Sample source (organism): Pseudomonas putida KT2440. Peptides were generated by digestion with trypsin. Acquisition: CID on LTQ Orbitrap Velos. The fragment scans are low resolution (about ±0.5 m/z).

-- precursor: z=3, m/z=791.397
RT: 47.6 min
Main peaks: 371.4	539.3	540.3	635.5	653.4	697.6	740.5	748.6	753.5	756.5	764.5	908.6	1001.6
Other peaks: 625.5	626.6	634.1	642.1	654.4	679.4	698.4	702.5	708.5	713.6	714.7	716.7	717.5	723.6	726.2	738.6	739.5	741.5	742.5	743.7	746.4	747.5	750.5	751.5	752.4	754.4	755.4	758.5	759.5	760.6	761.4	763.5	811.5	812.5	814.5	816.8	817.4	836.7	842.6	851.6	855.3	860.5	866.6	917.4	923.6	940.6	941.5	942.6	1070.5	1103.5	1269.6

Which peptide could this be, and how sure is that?
VVDNTLQTAQQAYEASNPAPVR 99%

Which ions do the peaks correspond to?
y5 at 539.3; y6 at 653.4; y7 at 740.5; y8 at 811.5; y9 at 940.6; y10 at 1103.5; b9 at 942.6; b10 at 1070.5; b12^2+ at 635.5; b16^2+ at 860.5; b17^2+ at 917.4; b19^2+ at 1001.6; y9-NH3 at 923.6; b7-H2O at 752.4; b7-NH3 at 753.5; b12-H2O^2+ at 626.6; b16-H2O^2+ at 851.6; b17-H2O^2+ at 908.6; y5 13C at 540.3; y7 13C at 741.5; b7-NH3 13C at 754.4; y9 13C at 941.5

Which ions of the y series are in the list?
y5, y6, y7, y8, y9 and y10.

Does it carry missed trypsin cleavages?
Zero missed sites.

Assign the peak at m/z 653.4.
m/z 653.4 is y6: the last 6 residues (NPAPVR), charge 1+.

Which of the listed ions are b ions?
b9, b10, b12, b16, b17 and b19.